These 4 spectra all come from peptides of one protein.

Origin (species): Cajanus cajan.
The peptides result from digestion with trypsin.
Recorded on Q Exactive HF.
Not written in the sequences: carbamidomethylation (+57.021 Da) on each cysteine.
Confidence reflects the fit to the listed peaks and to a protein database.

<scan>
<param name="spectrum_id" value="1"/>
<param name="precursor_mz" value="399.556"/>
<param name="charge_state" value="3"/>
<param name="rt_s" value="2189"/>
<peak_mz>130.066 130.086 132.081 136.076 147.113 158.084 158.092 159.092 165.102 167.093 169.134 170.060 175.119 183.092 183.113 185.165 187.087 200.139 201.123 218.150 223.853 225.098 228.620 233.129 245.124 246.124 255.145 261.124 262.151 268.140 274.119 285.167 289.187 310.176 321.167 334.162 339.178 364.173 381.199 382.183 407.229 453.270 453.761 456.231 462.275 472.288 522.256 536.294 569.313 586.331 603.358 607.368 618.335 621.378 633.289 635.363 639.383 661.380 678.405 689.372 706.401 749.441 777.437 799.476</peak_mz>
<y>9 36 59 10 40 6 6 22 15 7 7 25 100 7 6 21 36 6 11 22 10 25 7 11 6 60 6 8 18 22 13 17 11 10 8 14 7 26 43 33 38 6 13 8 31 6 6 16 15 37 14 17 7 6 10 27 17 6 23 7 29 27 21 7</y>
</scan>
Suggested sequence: SWQRPPGVAAK - very strong
Explained peaks: y1 (147.113) | y2 (218.150) | y3 (289.187) | y7 (639.383) | y9 2+ (462.275) | b2 (274.119) | y1-NH3 (130.086) | y2-H2O (200.139) | y2-NH3 (201.123) | y9-NH3 2+ (453.761) | a2 (246.124) | immonium W (159.092)

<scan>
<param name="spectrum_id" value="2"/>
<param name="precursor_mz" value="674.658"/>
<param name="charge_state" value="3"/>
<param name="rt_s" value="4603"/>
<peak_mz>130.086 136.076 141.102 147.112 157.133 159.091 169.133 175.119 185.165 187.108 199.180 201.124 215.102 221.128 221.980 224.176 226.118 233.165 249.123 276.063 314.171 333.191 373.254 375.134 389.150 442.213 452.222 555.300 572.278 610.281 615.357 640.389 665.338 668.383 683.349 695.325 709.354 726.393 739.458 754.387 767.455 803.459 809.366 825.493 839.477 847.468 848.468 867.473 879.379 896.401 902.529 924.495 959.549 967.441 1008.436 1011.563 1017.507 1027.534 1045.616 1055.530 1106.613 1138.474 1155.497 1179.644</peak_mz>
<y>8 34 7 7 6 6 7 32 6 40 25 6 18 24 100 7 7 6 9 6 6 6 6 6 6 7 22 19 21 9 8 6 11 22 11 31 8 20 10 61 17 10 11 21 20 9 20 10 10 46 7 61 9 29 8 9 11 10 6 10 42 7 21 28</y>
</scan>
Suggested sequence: RYLYSAIGMASNGWYNR - very strong
Explained peaks: y1 (175.119) | y3 (452.222) | y5 (695.325) | y6 (809.366) | y7 (896.401) | y8 (967.441) | y10 (1155.497) | b5 (683.349) | b6 (754.387) | b7 (867.473) | b8 (924.495) | b9 (1055.530) | y7-NH3 (879.379) | y10-NH3 (1138.474) | b5-H2O (665.338) | a6 (726.393) | a7 (839.477) | a9 (1027.534) | immonium Y (136.076) | immonium W (159.091)
Apparently also in the isolation window: KLFGVTTLDVVR, 2+, precursor 674.40. Ions: y3 (373.254) | y7 (803.459) | y8 (902.529) | y9 (959.549) | y10 (1106.613)

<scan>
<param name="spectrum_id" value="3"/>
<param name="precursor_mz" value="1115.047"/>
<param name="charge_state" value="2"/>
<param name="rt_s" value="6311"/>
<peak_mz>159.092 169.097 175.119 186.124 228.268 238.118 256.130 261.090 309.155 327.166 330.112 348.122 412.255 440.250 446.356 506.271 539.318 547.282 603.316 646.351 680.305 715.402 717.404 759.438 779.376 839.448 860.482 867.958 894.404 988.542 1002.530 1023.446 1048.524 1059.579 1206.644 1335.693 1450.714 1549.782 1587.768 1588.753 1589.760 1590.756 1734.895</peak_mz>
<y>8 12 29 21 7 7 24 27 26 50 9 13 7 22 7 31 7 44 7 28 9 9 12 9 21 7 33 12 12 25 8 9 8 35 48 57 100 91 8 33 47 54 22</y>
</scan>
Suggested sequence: MESFGKVDEFAQTLVSGLDR - very strong
Explained peaks: y1 (175.119) | y5 (547.282) | y6 (646.351) | y7 (759.438) | y8 (860.482) | y9 (988.542) | y10 (1059.579) | y11 (1206.644) | y12 (1335.693) | y13 (1450.714) | y14 (1549.782) | y15 2+ (839.448) | y16 (1734.895) | y16 2+ (867.958) | b2 (261.090) | b3 (348.122) | b6 (680.305) | b7 (779.376) | b8 (894.404) | b9 (1023.446) | b3-H2O (330.112) | internal GK (186.124)

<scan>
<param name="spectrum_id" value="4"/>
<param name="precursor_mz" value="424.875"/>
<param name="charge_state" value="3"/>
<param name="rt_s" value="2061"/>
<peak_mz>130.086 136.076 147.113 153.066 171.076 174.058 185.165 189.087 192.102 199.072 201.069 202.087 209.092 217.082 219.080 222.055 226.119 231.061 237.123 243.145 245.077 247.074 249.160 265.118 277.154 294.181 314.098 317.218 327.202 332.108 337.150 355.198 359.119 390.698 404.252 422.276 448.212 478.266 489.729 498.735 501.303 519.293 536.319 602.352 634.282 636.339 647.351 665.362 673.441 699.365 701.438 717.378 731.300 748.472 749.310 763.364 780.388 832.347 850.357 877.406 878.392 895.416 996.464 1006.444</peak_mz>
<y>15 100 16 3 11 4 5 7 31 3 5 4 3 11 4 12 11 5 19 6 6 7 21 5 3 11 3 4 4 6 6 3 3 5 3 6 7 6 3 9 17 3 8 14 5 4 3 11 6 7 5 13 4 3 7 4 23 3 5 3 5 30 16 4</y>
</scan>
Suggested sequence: IYTDDENKFK - very strong
Explained peaks: y1 (147.113) | y2 (294.181) | y3 (422.276) | y4 (536.319) | y5 (665.362) | y6 (780.388) | y6 2+ (390.698) | y7 (895.416) | y7 2+ (448.212) | y8 (996.464) | y8 2+ (498.735) | b2 (277.154) | y1-NH3 (130.086) | y4-NH3 (519.293) | y5-H2O (647.351) | y6-NH3 (763.364) | y7-H2O (877.406) | y7-NH3 (878.392) | y8-H2O 2+ (489.729) | a2 (249.160) | internal TD-CO (189.087) | internal TD-H2O (199.072) | internal TD (217.082) | internal DD (231.061) | internal YT-CO (237.123) | internal NK (243.145) | internal DE (245.077) | internal YT (265.118) | internal TDD-H2O (314.098) | internal TDD (332.108) | internal DEN (359.119) | immonium Y (136.076)

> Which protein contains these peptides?
PsbP C-terminal domain-containing protein (KK1_019505, A0A151TCV4).

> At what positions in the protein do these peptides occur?
IYTDDENKFK (81-90), MESFGKVDEFAQTLVSGLDR (137-156), SWQRPPGVAAK (157-167), RYLYSAIGMASNGWYNR (192-208).

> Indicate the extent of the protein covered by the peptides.
The covered part amounts to 58 of 238 residues (24%).